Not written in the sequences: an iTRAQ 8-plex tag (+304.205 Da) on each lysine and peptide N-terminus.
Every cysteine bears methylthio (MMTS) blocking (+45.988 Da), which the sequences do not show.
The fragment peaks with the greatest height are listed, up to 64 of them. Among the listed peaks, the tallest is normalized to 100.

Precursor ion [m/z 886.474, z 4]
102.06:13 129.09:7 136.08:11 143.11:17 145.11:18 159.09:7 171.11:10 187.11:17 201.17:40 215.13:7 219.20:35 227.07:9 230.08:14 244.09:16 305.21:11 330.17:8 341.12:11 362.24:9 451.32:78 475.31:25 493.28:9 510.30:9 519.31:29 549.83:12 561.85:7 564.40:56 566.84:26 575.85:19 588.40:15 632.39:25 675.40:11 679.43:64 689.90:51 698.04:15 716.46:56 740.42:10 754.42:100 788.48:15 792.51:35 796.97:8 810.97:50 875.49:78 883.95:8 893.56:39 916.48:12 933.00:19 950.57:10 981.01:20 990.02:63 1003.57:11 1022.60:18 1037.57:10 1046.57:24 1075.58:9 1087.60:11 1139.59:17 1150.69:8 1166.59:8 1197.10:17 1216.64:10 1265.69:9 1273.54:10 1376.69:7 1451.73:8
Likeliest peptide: GILQPHSLIDELEN(deam)NLGEDQETLDLK - 85%; else GILQPHSLIDELENN(deam)LGEDQETLDLK - 15%
Modifications: deamidation on N14 | Formula: C140[13C]14H252N38[15N]2O54 | Calculated mass: 3541.8613 Da | Cleavages seen: 23 of 25 | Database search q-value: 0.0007 | Protein match: Sucrose synthase (Lalb_Chr18g0046891, A0A6A4P577) | Neutral mass: 3541.867 Da | Residues the ladder does not order: P5-H6, G17-E18
Assignments (first sequence):
102.06 13 none
129.09 7 none
136.08 11 none
143.11 17 none
145.11 18 none
159.09 7 none
171.11 10 int(LG)
187.11 17 none
201.17 40 none
215.13 7 none
219.20 35 none
227.07 9 none
230.08 14 none
244.09 16 int(DQ)
305.21 11 whole tag
330.17 8 none
341.12 11 none
362.24 9 b1
451.32 78 y1
475.31 25 b2
493.28 9 none
510.30 9 b7-H2O++
519.31 29 b7++
549.83 12 none
561.85 7 none
564.40 56 y2
566.84 26 b8-H2O++
575.85 19 b8++
588.40 15 b3
632.39 25 b9++
675.40 11 none
679.43 64 y3
689.90 51 b10++
698.04 15 none
716.46 56 b4
740.42 10 none
754.42 100 b11++
788.48 15 none
792.51 35 y4
796.97 8 none
810.97 50 b12++
875.49 78 b13++
883.95 8 none
893.56 39 y5
916.48 12 none
933.00 19 b14++
950.57 10 b6
981.01 20 b15-H2O++
990.02 63 b15++
1003.57 11 none
1022.60 18 y6
1037.57 10 b16-H2O++
1046.57 24 b16++
1075.58 9 none
1087.60 11 none
1139.59 17 b18++
1150.69 8 b8
1166.59 8 none
1197.10 17 b19++
1216.64 10 none
1265.69 9 y8
1273.54 10 none
1376.69 7 none
1451.73 8 none

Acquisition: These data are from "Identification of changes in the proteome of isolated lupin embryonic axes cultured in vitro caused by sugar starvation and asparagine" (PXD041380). Organisms in this study: Lupinus albus and Lupinus mutabilis. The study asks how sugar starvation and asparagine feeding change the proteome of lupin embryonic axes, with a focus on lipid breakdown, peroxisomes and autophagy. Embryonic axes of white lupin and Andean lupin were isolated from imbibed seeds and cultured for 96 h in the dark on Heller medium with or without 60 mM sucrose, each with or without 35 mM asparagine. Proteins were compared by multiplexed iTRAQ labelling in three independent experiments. Recorded for this sample: material: embryonic axes; time: 96 h in vitro culture; medium: Heller medium. Digestion: trypsin. The instrument in this experiment was Q Exactive.